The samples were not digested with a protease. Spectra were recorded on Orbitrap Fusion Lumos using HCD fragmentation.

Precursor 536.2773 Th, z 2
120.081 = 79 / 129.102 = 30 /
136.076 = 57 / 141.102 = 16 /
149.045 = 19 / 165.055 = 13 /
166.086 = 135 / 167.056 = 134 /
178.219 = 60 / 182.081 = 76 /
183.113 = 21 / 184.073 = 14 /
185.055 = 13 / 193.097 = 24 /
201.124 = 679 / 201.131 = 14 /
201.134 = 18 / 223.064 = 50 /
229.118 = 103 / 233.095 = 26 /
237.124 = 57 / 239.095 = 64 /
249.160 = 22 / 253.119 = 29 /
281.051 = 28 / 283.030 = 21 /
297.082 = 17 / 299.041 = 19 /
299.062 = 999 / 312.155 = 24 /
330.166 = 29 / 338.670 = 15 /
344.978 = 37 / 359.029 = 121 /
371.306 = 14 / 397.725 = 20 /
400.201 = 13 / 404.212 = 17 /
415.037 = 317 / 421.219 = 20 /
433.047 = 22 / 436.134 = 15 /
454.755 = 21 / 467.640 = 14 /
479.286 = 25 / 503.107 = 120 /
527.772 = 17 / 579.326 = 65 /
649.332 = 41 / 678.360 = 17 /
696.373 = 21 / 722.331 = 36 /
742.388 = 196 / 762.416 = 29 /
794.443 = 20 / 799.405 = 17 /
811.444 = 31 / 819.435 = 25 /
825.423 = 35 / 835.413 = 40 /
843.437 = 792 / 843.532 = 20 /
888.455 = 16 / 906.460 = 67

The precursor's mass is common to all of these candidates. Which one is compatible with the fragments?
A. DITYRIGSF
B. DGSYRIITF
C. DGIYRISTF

Pick A, DITYRIGSF. b and y ions matched to peaks: 10 for A, 2 for B and 2 for C.

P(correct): 99%
Annotated peaks: {"120.081": "F immonium", "136.076": "Y immonium", "166.086": "y1", "201.124": "a2", "229.118": "b2", "253.119": "y2", "312.155": "b3-H2O", "330.166": "b3", "421.219": "int TYR", "579.326": "y5", "649.332": "b5", "742.388": "y6", "762.416": "b6", "819.435": "b7", "825.423": "y7-H2O", "843.437": "y7", "888.455": "b8-H2O"}